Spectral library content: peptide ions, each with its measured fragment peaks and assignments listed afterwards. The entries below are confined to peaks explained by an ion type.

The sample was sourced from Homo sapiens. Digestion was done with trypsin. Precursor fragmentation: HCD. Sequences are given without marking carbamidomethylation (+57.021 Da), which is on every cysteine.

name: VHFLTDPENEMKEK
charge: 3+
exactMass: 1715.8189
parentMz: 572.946
mz: [147.112,199.107,209.139,217.082,226.083,227.102,233.164,237.134,244.093,257.139,258.144,260.142,261.159,276.155,285.133,341.146,348.178,362.208,366.191,375.133,381.175,384.202,386.239,389.185,389.690,398.221,404.250,405.712,470.186,477.233,493.736,494.226,497.287,502.739,535.290,539.924,560.250,580.322,598.337,601.231,610.775,646.319,664.333,667.320,695.350,713.361,731.845,732.340,740.852,741.352,760.365,761.349,778.374,889.405,890.388,907.419,939.455,986.463,987.449,1004.469,1119.490,1220.544]
intensity: [7,8,13,4,1,14,23,81,5,2,8,3,19,9,9,7,1,3,1,4,1,42,2,3,9,1,9,3,3,11,7,12,13,100,15,19,6,7,6,1,9,5,12,9,12,63,5,5,18,24,3,8,45,6,7,13,6,2,6,36,9,13]
ann: ["y1","internal PE-CO","a2","internal TD","internal EN-H2O","internal PE","internal FL-CO","b2","internal EN","internal HF-CO","y2-H2O","internal MK","internal FL","y2","internal HF","internal PEN","b6-H2O²⁺","internal FLT","b3-H2O","internal NEM","y6-NH3²⁺","b3","y3-H2O","internal EMK","y6²⁺","internal HFL","y3","b7²⁺","internal PENE","internal FLTD","y8-H2O²⁺","y8-NH3²⁺","b4","y8²⁺","y4","y13³⁺","y9²⁺","b5-H2O","b5","internal PENEM","y10²⁺","y5-H2O","y5","y11²⁺","b6-H2O","b6","y12-H2O²⁺","y12-NH3²⁺","y12²⁺","y12²⁺ isotope","y6-H2O","y6-NH3","y6","y7-H2O","y7-NH3","y7","b8","y8-H2O","y8-NH3","y8","y9","y10"]
Confidence: 99%

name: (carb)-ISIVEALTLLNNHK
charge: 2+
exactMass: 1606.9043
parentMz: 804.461
mz: [129.102,130.086,147.113,157.097,157.134,173.128,183.113,185.129,185.165,201.124,213.160,226.119,229.118,244.129,266.161,284.172,300.155,300.192,329.219,339.203,342.202,357.213,381.188,398.215,429.234,456.281,495.231,512.257,585.324,608.313,625.341,656.362,738.426,822.449,839.473,935.535,952.559,1006.573,1023.595,1134.626,1135.617,1152.637,1233.689,1234.683,1251.705]
intensity: [40,7,13,25,8,15,6,7,7,28,6,35,17,63,11,20,13,11,13,100,6,72,8,21,9,41,17,35,21,9,33,9,24,11,49,9,27,10,42,11,15,41,9,18,40]
ann: ["a1","y1-NH3","y1","b1","internal AL-CO","internal SI-CO","internal SI-H2O","internal AL","internal IV-CO","internal SI","internal IV","b2-H2O","internal VE","b2","y2-H2O","y2","internal VEA","internal SIV","a3","b3-H2O","internal IVE","b3","y3-NH3","y3","internal SIVE","b4","y4-NH3","y4","b5","y5-NH3","y5","b6","y6","y7-NH3","y7","y8-NH3","y8","y9-NH3","y9","y10-H2O","y10-NH3","y10","y11-H2O","y11-NH3","y11"]
Confidence: 99%

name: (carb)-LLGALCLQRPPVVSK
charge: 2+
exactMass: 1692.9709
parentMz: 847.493
mz: [129.102,130.086,147.113,157.097,171.113,197.128,216.134,234.145,242.150,270.181,274.122,294.181,327.203,333.213,355.234,393.250,398.239,402.181,511.324,515.265,529.334,558.280,592.333,626.387,648.878,684.395,712.907,769.449,782.491,893.520,910.547,1023.632,1051.568,1068.596,1166.638,1183.661,1296.744,1333.776,1361.768,1367.781,1424.803,1432.846,1460.836,1537.887]
intensity: [42,8,18,40,8,5,7,44,20,33,7,7,100,21,18,6,49,8,10,7,6,7,5,45,6,6,13,18,25,6,24,30,5,21,9,69,44,11,6,15,47,12,10,8]
ann: ["a1","y1-NH3","y1","b1","internal LG","internal PV","y2-H2O","y2","internal LQ","b2","internal LC","internal PPV","b3","y3","internal LGAL","internal PPVV","b4","internal CLQ","b5","internal LCLQ","y5","internal CLQR","y10²⁺","y6","y11²⁺","y12²⁺","y13²⁺","y14²⁺","y7","y8-NH3","y8","y9","b9-NH3","b9","y10-NH3","y10","y11","a12","b12","y12","y13","a13","b13","y14"]
Confidence: 99%

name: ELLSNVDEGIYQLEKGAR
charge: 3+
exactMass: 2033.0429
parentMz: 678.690
mz: [101.072,102.056,112.087,136.076,158.092,175.119,215.139,225.122,243.133,302.097,303.178,329.147,338.206,405.211,415.183,431.271,482.765,560.316,567.813,632.334,673.402,689.858,784.423,801.456,947.501,964.521,1077.606,1134.632,1263.657,1378.693]
intensity: [25,25,4,83,9,51,100,16,34,27,18,5,6,5,4,27,10,17,11,4,29,16,5,30,5,68,5,27,12,21]
ann: ["Imm-Q","a1","Imm-R-NH3","Imm-Y","y1-NH3","y1","a2","b2-H2O","b2","internal DEG","y3","internal NVD","b3-H2O","internal IYQ","internal DEGI","y4","y8²⁺","y5","y10²⁺","y11²⁺","y6","y12²⁺","y7-NH3","y7","y8-NH3","y8","y9","y10","y11","y12"]
Confidence: 99%

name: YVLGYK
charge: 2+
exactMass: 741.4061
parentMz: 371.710
mz: [129.102,130.086,136.076,147.113,171.114,185.165,213.160,235.144,263.139,270.181,292.166,310.176,334.176,367.198,462.272,480.282,579.351]
intensity: [12,8,100,16,1,2,2,69,12,3,3,15,2,26,1,76,22]
ann: ["y1-H2O","y1-NH3","Imm-Y","y1","internal LG","internal VL-CO","internal VL","a2","b2","internal VLG","y2-H2O","y2","internal LGY","y3","y4-H2O","y4","y5"]
Confidence: 99%